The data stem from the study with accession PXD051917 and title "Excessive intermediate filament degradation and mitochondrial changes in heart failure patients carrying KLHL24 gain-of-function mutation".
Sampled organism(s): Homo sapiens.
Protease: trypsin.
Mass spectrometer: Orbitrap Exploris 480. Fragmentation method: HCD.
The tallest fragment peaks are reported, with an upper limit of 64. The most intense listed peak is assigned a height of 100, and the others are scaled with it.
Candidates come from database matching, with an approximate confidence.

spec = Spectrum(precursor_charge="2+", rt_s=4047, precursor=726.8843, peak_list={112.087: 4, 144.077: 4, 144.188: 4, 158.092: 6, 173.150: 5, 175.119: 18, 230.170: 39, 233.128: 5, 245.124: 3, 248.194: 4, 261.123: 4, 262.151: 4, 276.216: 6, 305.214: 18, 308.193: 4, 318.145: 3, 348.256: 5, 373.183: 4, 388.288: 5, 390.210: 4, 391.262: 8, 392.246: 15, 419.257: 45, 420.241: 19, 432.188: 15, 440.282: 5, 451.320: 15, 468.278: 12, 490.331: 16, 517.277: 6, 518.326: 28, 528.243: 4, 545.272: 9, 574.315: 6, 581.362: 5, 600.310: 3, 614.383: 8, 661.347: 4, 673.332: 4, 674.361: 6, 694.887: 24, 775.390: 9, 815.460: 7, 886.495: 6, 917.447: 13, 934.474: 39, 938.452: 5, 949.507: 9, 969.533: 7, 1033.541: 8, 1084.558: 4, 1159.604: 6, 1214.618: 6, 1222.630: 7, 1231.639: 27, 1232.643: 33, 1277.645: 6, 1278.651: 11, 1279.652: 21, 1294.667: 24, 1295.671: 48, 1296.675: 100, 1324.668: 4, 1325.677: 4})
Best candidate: [TMTpro]-DM[Oxidation]ASNYK[TMTpro]
Estimated probability: 90%
Modified residues: a TMTpro tag on the N-terminus, oxidation on M2 and a TMTpro tag on K7
Chemical formula: C50[13C]14H103N11[15N]4O20S
Calculated mass: 1451.7576 Da
Precursor error: -2.4 ppm
Share of listed intensity explained: 18%
Cleavages seen: 5 of 6
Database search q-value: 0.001
Annotated peaks:
451.320,y1
614.383,y2
815.460,y4
886.495,y5
420.241,b1
969.533,y6-CH4SO
574.315,b3-CH4SO
661.347,b4-CH4SO
775.390,b5-CH4SO
938.452,b6-CH4SO
392.246,a1
694.887,p-CH4SO++
305.214,intact tag
Another precursor seems to contribute: [TMTpro]-NVPYGNIQSR, 2+, precursor 726.40. Ions: y1 175.119, y2 262.151, y3 390.210, b2 518.326, y6 674.361, y8 934.474, b6 949.507, y9 1033.541